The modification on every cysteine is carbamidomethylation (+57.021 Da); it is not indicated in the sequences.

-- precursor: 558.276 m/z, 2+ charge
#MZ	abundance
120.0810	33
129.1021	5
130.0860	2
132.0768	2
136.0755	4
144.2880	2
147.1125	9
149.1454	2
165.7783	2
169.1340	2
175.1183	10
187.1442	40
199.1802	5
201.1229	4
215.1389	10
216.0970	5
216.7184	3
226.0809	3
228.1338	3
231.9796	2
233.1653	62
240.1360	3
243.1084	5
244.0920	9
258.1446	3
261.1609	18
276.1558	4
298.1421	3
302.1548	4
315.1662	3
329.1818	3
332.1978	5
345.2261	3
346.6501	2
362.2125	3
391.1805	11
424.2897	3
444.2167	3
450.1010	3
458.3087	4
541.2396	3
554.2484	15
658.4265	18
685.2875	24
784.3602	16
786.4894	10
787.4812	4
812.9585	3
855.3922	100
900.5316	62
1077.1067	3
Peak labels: y1 +K 147.1125 | y2 +E 276.1558 | y3 +D 391.1805 | y4 +Y 554.2484 | y5 +M 685.2875 | y6 +V 784.3602 | y7 +A 855.3922 | b2 +FI 261.1609 | b3 +A 332.1978 | y1-H2O 129.1021 | y1-NH3 130.0860 | y2-H2O 258.1446 | a2 233.1653 | int. AVM 302.1548 | imm(F) 120.0810 | imm(Y) 136.0755
Best hit: FIAVMYDEK - almost certain
Calculated mass: 1114.5369 Da
Cleavages seen: 7 of 8
Observed mass: 1114.537 Da

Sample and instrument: Species listed for the study: Spodoptera frugiperda and Trichoplusia ni. Experimental condition: strain: High Five; material: cells; extract: tryptic peptides, high pH reversed-phase prefractionated; method: MaxQuant Andromeda peak list, HCD FTMS. Protease used: trypsin. Charge deconvolution was applied to those fragments whose charge was readable.